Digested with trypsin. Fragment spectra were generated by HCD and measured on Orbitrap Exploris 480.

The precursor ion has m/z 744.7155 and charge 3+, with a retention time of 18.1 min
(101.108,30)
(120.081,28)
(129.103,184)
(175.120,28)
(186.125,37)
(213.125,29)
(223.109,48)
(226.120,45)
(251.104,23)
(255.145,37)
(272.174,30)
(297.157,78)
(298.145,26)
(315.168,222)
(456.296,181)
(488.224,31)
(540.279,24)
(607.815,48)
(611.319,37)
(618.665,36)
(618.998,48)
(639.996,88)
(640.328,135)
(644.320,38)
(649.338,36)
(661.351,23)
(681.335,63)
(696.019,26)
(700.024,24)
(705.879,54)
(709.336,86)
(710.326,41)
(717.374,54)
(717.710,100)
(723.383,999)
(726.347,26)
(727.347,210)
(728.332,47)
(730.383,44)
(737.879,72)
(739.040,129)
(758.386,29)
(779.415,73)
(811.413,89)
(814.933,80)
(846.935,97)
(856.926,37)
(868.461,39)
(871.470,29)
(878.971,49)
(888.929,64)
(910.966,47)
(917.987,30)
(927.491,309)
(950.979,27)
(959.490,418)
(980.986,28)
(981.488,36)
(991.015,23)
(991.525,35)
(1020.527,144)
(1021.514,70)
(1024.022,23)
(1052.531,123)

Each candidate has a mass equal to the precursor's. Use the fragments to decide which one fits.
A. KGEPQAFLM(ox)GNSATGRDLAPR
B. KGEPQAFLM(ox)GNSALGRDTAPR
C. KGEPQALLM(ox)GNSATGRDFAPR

Choice A, KGEPQAFLM(ox)GNSATGRDLAPR. Count the b and y ions that match: 20 for A, 18 for B and 13 for C.

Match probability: 0.99
Annotation: 101.108 -> a1, 120.081 -> F immonium, 175.120 -> y1, 186.125 -> b2, 255.145 -> y2-NH3, 272.174 -> y2, 297.157 -> b3-H2O, 298.145 -> b3-NH3, 315.168 -> b3, 456.296 -> y4, 540.279 -> b5, 607.815 -> y12++, 611.319 -> b6, 639.996 -> y18+++, 640.328 -> y18+++ isotope, 649.338 -> y13-CH4SO++, 681.335 -> y13++, 705.879 -> y14-CH4SO++, 723.383 -> parent-CH4SO+++, 737.879 -> y14++, 739.040 -> parent-NH3+++, 758.386 -> b7, 779.415 -> y15-CH4SO++, 811.413 -> y15++, 814.933 -> y16-CH4SO++, 846.935 -> y16++, 868.461 -> y8-NH3, 871.470 -> b8, 888.929 -> b17++, 910.966 -> y17++, 927.491 -> y18-CH4SO++, 950.979 -> y18-NH3++, 959.490 -> y18++, 980.986 -> b19++, 981.488 -> b19++ isotope, 1020.527 -> y20-CH4SO++, 1024.022 -> y19++, 1052.531 -> y20++